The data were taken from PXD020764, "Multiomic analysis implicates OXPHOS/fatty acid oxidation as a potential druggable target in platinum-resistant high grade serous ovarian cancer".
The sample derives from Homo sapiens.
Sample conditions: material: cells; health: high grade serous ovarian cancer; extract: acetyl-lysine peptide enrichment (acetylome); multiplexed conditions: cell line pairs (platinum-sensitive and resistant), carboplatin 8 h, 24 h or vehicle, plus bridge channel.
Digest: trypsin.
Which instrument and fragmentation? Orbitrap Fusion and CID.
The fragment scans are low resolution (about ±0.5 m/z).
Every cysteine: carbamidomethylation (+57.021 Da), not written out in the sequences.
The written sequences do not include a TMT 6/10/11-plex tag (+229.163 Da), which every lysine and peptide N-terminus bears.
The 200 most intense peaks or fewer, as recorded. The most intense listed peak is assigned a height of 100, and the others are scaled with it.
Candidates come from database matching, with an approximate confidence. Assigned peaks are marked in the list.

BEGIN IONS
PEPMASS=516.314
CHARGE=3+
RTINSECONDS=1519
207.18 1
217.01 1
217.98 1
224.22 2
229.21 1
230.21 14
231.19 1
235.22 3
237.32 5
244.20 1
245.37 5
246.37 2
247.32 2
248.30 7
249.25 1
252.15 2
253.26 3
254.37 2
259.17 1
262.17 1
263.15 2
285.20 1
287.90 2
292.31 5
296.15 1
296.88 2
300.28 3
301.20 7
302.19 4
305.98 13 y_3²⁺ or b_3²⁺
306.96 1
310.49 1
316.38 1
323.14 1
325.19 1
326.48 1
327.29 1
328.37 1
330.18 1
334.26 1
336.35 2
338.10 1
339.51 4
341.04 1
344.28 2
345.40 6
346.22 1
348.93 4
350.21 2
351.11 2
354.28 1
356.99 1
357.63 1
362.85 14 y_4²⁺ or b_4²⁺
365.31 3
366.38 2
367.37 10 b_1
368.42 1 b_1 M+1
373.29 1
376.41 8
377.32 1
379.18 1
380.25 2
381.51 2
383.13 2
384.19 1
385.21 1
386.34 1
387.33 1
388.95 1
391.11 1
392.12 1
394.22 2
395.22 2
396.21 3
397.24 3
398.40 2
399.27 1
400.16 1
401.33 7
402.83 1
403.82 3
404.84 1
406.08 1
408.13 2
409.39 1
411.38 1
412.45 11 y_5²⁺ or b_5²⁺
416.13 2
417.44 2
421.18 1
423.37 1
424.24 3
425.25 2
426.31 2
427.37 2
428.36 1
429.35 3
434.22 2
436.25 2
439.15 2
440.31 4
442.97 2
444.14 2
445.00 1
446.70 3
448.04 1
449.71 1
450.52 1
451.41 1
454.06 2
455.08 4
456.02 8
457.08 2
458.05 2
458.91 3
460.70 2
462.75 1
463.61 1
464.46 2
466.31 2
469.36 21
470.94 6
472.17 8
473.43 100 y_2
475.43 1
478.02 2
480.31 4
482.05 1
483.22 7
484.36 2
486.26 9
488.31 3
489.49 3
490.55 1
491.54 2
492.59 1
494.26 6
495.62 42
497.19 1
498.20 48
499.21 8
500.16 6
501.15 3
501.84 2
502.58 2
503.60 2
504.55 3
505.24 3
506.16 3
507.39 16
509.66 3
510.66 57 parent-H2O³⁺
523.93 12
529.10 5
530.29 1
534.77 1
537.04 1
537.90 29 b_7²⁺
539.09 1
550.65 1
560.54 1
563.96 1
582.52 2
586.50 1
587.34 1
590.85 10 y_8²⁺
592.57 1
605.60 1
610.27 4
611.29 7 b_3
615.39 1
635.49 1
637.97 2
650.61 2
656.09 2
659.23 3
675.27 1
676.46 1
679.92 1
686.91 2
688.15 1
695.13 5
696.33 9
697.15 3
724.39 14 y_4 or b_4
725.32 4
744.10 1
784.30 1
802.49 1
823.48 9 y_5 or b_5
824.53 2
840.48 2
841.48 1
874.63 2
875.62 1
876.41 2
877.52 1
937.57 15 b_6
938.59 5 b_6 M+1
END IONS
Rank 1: HPFIVNHPK - very strong, 99%
PTMs: only the fixed ones | Explained intensity: 35% | Neutral mass: 1545.920 Da